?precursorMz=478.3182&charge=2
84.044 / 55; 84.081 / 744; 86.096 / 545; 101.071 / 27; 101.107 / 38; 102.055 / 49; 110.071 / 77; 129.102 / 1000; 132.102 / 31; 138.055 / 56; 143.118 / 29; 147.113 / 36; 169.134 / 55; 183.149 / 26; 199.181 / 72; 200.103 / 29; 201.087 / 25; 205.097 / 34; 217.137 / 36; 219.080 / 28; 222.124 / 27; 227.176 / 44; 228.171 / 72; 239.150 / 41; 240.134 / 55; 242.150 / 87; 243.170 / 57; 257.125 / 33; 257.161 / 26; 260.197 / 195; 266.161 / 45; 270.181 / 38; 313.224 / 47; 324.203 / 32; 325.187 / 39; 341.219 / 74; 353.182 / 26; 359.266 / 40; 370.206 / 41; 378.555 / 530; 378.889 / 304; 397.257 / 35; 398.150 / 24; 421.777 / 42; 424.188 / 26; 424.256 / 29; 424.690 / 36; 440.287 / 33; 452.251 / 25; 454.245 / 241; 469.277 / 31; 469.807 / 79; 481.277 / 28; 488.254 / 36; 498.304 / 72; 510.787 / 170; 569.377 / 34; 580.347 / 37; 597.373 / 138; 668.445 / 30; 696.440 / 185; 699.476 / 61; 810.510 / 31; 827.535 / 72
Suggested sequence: KQAGLVVKL
Confidence in the match: firm
Mods: none; Chemical formula: C44H82N12O11; Precursor mass error: -0.8 ppm; Share of listed intensity explained: 46%; Cleavages seen: 6 of 8; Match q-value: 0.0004; Stretches of unproven order: A3-L5
Interpreted peaks: 84.044 [immonium Q-NH3], 84.081 [immonium K-NH3], 86.096 [immonium L/I], 101.071 [immonium Q], 101.107 [a1], 132.102 [y1], 239.150 [b2-H2O], 240.134 [b2-NH3], 242.150 [AGL internal], 243.170 [y2-NH3], 257.125 [QAG internal], 257.161 [b2], 260.197 [y2], 270.181 [GLV internal], 341.219 [AGLV internal], 359.266 [y3], 370.206 [QAGL internal], 469.807 [precursor-NH3^2+], 481.277 [b5-NH3], 498.304 [b5], 569.377 [a6], 580.347 [b6-NH3], 597.373 [b6], 668.445 [a7], 696.440 [b7], 699.476 [y7], 810.510 [y8-NH3], 827.535 [y8]

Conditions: Sample source (organism): Homo sapiens. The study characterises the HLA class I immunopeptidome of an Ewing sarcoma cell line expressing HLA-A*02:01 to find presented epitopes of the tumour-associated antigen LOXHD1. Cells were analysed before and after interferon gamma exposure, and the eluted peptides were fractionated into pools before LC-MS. Conditions of this sample: run type: fraction series; strain: SK-N-MC expressing HLA-A*02:01; material: cells; health: Ewing sarcoma; treatment: interferon gamma; dose: 100 IU/mL; time: 24 h; extract: HLA class I peptides (bb7.2 immunoprecipitation); fraction: 10. A protease was not used on the sample before the peptides were measured. The measurements used Orbitrap Fusion as the mass spectrometer and HCD for fragmentation.